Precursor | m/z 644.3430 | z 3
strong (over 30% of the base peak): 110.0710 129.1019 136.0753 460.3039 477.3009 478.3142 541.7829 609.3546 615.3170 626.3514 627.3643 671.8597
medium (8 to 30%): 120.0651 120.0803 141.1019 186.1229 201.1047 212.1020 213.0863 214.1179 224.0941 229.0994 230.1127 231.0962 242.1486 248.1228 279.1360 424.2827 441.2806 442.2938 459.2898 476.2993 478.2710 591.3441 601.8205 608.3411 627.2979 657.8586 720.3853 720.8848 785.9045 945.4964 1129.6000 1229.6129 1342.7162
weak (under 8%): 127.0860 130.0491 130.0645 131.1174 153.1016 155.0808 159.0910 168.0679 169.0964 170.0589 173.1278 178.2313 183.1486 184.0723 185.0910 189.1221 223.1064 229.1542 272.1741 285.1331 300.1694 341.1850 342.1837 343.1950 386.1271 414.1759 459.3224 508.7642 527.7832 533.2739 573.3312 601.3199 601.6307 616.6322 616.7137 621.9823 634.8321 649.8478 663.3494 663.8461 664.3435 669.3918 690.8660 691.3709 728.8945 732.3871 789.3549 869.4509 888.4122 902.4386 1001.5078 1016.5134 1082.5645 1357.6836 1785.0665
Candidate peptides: {"NVKVLDFEHFLPMLQT": 0.99}
Modifications: none
Chemical formula: C90H139N21O24S
Calculated monoisotopic mass: 1930.0023 Da
Cleavages seen: 11 of 15
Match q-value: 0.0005
Protein: Myosin light polypeptide 6 (MYL6, P60660)
Residues: 61-76
Residues whose order the peaks leave open: N1-V2, K3-V4, L5-D6, F7-E8
Fragment matches: 120.0651: y1; 248.1228: y2; 214.1179: b2; 441.2806: b4; 669.3918: b6; 945.4964: b8; 1082.5645: b9; 541.7829: b9++; 615.3170: b10++; 1342.7162: b11; 671.8597: b11++; 720.3853: b12++; 785.9045: b13++; 230.1127: y2-H2O; 231.0962: y2-NH3; 343.1950: y3-H2O; 533.2739: b9-NH3++; 663.3494: b11-NH3++; 186.1229: a2; 342.1837: int(LPM); 414.1759: int(FEH); 110.0710: imm H; 120.0803: imm F; 663.8461: b11-NH3++ M+1; 664.3435: b11-NH3++ M+2; 720.8848: b12++ M+1

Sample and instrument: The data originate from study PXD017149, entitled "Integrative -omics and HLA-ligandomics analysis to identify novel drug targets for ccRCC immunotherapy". The analysed material came from Homo sapiens. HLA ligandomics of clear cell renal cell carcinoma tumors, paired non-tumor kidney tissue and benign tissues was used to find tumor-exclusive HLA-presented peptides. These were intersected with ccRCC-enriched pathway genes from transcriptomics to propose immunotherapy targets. Experimental condition: material: tumor tissue; clinical group: clear cell renal cell carcinoma; extract: HLA class II peptides (Tü39 and L243 immunoprecipitation). Digestion: none; peptides measured without protease treatment. Acquisition: HCD on LTQ Orbitrap.